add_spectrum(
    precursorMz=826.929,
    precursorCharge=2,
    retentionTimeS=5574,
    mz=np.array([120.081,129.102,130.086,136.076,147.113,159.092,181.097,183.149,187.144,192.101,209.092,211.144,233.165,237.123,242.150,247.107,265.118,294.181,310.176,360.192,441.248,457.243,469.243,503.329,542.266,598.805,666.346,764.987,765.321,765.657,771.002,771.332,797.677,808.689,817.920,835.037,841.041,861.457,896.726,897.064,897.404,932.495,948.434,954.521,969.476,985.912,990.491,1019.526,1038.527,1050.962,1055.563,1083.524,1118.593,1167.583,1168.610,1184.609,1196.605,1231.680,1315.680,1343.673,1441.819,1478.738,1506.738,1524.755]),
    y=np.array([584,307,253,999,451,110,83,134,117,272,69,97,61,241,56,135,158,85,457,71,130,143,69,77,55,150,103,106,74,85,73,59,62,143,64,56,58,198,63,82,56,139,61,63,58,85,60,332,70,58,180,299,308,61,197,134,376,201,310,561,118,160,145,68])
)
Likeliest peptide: (pyro)-QPLFETNRNLFYK
ID confidence: 99%
Modifications: cyclisation to pyroglutamate on the N-terminus
Elemental formula: C78H113N19O21
Matched intensity: 64%
Backbone bonds with an ion: 10 of 12
Neutral mass: 1651.843 Da
Order taken from the database: Q1-P2, N7-R8
Ion assignments: y1 +K (147.113), y2 +Y (310.176), y3 +F (457.243), y7 (954.521), y8 +T (1055.563), y9 +E (1184.609), y10^2 +F (666.346), b2 +(pyro)-QP (209.092), b4 +LF (469.243), b8 (969.476), b9 +N (1083.524), b9^2 (542.266), b10 +L (1196.605), b10^2 (598.805), b11 +F (1343.673), b12 +Y (1506.738), y1-H2O (129.102), y1-NH3 (130.086), y8-NH3 (1038.527), y9-NH3 (1167.583), a2 (181.097), a3 (294.181), a4 (441.248), a10 (1168.610), a11 (1315.680), a12 (1478.738), precursor-H2O^2 (817.920), internal PL-CO (183.149), internal PL (211.144), immonium F (120.081), immonium Y (136.076)

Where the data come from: Digest: trypsin. Instrument: Orbitrap Exploris 480 (fragmentation by HCD).